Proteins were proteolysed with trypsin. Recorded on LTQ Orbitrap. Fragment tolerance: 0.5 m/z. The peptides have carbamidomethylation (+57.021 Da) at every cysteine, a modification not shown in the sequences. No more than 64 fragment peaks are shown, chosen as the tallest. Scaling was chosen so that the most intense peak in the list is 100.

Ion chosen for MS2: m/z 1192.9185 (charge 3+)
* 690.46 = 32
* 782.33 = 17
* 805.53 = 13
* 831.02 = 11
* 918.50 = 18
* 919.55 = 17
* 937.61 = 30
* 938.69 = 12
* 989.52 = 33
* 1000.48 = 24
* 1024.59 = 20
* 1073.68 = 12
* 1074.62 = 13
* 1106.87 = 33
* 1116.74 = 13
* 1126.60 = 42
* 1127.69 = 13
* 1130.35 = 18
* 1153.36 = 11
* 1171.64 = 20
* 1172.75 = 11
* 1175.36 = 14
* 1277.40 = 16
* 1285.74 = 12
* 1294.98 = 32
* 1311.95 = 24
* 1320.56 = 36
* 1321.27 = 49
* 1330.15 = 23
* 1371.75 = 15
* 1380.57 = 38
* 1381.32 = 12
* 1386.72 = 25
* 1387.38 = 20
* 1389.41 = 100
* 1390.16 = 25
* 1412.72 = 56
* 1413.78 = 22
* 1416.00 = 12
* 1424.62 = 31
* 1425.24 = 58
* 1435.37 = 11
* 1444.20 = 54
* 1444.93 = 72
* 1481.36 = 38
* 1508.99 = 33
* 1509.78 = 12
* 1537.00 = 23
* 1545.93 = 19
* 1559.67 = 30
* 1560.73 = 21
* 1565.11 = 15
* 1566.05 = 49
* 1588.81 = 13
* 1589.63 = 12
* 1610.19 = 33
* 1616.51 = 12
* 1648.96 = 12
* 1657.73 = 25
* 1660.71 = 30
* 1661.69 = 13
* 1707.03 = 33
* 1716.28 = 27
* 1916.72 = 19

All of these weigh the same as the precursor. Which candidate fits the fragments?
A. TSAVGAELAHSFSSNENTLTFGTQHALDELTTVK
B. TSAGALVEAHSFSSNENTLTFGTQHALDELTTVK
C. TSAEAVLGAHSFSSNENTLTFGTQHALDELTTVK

A, i.e. TSAVGAELAHSFSSNENTLTFGTQHALDELTTVK.

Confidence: 99%
Peak identities: 690.46 -> y6, 805.53 -> y7, 918.50 -> y8, 989.52 -> y9, 1126.60 -> y10, 1412.72 -> y13, 1559.67 -> y14, 1660.71 -> y15, 831.02 -> y15(2+), 1116.74 -> y20(2+), 1277.40 -> y23(2+), 1320.56 -> y24(2+), 1389.41 -> y25(2+), 1424.62 -> y26(2+), 1481.36 -> y27(2+), 1545.93 -> y28(2+), 1610.19 -> y30(2+), 1073.68 -> y30(3+), 1106.87 -> y31(3+), 1130.35 -> y32(3+), 937.61 -> b10, 1024.59 -> b11, 1171.64 -> b12, 1588.81 -> b16, 1916.72 -> b19, 1294.98 -> b25(2+), 1330.15 -> b26(2+), 1386.72 -> b27(2+), 1444.20 -> b28(2+), 1508.99 -> b29(2+), 1565.11 -> b30(2+), 1716.28 -> b33(2+), 782.33 -> b9-H2O, 1285.74 -> b25-H2O(2+), 1435.37 -> b28-H2O(2+), 1707.03 -> b33-H2O(2+), 938.69 -> b10 isotope, 1127.69 -> y10 isotope, 1172.75 -> b12 isotope, 1413.78 -> y13 isotope, 1560.73 -> y14 isotope, 1589.63 -> b16 isotope, 1661.69 -> y15 isotope